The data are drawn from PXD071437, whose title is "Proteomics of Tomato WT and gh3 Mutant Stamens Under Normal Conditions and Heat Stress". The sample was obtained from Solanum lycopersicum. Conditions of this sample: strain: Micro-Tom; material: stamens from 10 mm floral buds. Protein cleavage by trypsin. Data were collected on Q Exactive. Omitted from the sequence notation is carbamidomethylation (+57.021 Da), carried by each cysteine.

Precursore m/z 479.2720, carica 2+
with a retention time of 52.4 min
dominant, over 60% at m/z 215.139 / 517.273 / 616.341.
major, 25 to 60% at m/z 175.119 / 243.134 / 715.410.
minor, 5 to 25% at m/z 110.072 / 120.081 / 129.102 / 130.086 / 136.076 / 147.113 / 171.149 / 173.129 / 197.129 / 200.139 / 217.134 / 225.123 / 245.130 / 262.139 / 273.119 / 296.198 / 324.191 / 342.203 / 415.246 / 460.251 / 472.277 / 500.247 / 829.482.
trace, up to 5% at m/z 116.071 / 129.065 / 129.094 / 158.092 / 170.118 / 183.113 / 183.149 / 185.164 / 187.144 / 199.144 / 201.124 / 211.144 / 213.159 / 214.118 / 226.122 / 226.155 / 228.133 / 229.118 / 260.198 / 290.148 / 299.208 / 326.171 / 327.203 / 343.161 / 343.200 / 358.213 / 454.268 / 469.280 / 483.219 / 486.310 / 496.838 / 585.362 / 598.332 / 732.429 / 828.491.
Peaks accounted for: 175.119 y1 +R | 290.148 y2 +D | 460.251 y4 +GL | 517.273 y5 +G | 616.341 y6 +V | 715.410 y7 +V | 828.491 y8 +L | 243.134 b2 +EL | 342.203 b3 +V | 158.092 y1-NH3 | 273.119 y2-NH3 | 500.247 y5-NH3 | 598.332 y6-H2O | 225.123 b2-H2O | 324.191 b3-H2O | 215.139 a2 | 171.149 int VV-CO | 185.164 int LV-CO | 199.144 int VV | 201.124 int LD-CO | 213.159 int LV | 214.118 int VGG | 228.133 int GGL | 229.118 int LD | 327.203 int VGGL | 343.161 int GGLD
Interpretation: ELVVGGLDR [99%]
Elemental formula: C41H72N12O14
Monoisotopic mass: 956.5291 Da
Error: +0.4 ppm
Protein match: Lysine--tRNA ligase (A0A3Q7HVI2)
Species: Solanum lycopersicum